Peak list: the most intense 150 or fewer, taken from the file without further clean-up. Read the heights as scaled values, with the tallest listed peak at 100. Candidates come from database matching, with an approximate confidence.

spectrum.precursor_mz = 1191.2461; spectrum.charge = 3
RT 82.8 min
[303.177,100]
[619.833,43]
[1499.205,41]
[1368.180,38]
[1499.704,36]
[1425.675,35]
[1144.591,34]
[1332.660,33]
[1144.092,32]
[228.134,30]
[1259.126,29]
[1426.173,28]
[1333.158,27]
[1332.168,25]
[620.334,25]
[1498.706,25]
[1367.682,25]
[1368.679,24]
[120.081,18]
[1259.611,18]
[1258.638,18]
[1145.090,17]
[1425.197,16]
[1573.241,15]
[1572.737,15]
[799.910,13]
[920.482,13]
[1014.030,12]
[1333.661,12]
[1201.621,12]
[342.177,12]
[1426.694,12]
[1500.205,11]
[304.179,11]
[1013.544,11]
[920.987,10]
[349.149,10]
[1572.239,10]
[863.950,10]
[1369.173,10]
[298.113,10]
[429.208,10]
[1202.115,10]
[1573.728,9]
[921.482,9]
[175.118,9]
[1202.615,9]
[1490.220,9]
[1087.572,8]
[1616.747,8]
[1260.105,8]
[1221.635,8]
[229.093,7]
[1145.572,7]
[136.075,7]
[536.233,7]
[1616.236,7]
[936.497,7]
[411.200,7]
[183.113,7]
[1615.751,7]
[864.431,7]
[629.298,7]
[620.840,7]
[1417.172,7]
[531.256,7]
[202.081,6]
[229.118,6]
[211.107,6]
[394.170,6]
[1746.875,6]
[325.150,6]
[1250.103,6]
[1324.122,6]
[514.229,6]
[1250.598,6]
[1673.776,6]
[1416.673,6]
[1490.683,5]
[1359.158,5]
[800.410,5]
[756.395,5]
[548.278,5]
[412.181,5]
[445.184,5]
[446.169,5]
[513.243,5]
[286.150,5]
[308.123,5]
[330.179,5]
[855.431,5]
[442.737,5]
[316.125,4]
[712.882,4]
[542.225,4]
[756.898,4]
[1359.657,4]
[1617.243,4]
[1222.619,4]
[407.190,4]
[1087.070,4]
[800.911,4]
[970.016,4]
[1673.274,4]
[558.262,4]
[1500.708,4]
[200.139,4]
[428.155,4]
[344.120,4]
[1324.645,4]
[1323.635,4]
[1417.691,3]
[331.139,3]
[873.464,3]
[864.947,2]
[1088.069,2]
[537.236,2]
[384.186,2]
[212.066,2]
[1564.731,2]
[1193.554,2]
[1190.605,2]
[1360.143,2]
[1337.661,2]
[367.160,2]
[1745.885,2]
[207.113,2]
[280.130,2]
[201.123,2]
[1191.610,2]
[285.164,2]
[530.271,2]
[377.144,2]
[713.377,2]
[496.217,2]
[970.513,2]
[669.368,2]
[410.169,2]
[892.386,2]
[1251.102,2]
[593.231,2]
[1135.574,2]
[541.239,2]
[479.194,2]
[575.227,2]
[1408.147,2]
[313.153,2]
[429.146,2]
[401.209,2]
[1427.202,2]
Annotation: 120.081 is F immonium, 175.118 is y1, 200.139 is a2, 202.081 is int(NS), 211.107 is b2-17, 228.134 is b2, 229.093 is int(NN), 285.164 is y2-18, 286.150 is y2-17, 298.113 is int(NNS-18), 303.177 is y2, 304.179 is y2+i, 316.125 is int(NNS), 325.150 is b3-17, 331.139 is int(NSF-18), 342.177 is b3, 344.120 is int(NDN), 349.149 is int(NSF), 377.144 is int(FND), 410.169 is int(FFD), 411.200 is b4-18, 412.181 is b4-17, 429.208 is b4, 442.737 is y7^2, 496.217 is int(NSFF), 514.229 is y4-18, 558.262 is b5-18, 619.833 is y11^2, 620.334 is y11^2+i, 620.840 is y11^2+2i, 629.298 is y5, 669.368 is y12^2, 712.882 is y13^2, 756.395 is y14^2, 756.898 is y14^2+i, 799.910 is y15^2, 800.410 is y15^2+i, 800.911 is y15^2+2i, 855.431 is y16-17^2, 863.950 is y16^2, 892.386 is b8-17, 920.482 is y17^2, 920.987 is y17^2+i, 921.482 is y17^2+2i, 970.016 is y18^2, 970.513 is y18^2+i, 1013.544 is y19^2, 1087.070 is y20^2, 1087.572 is y20^2+i, 1088.069 is y20^2+2i, 1135.574 is y21-17^2, 1144.092 is y21^2, 1144.591 is y21^2+i, 1145.090 is y21^2+2i, 1201.621 is y22^2, 1202.115 is y22^2+i, 1202.615 is y22^2+2i, 1221.635 is y11-17, 1250.103 is y23-17^2, 1250.598 is y23-17^2+i, 1251.102 is y23-17^2+2i, 1258.638 is y23^2, 1323.635 is y24-17^2, 1332.168 is y24^2, 1332.660 is y24^2+i, 1333.158 is y24^2+2i, 1333.661 is y24^2+3i, 1359.158 is y25-17^2, 1359.657 is y25-17^2+i, 1367.682 is y25^2, 1368.180 is y25^2+i, 1368.679 is y25^2+2i, 1369.173 is y25^2+3i, 1416.673 is y26-17^2, 1417.172 is y26-17^2+i, 1425.197 is y26^2, 1490.220 is y27-17^2, 1498.706 is y27^2, 1499.205 is y27^2+i, 1499.704 is y27^2+2i, 1500.205 is y27^2+3i, 1572.239 is y28^2, 1572.737 is y28^2+i, 1573.241 is y28^2+2i, 1615.751 is y29^2
Candidates, best first:
- LNNSFFDAFNDNFSVIQSSSVPTGVVRPNDQR (0.99)
Chemical formula: C156H235N45O52 | Monoisotopic mass: 3570.7128 Da | Precursor error: +1.0 ppm | Matched intensity: 74% | Bond coverage: 24 of 31 | Source protein: Epidermal growth factor receptor pathway substrate clone 15, isoform A (Eps-15, Q9W111) | Location: 1128-1159 | Protein's organism: Drosophila melanogaster | Order not fixed by the main ion series: L1-N2, P22-V25, V26-R27, P28-D30

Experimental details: Organism(s): Drosophila melanogaster. The peptides result from digestion with trypsin. Tandem mass spectra were obtained on Q Exactive by means of HCD fragmentation.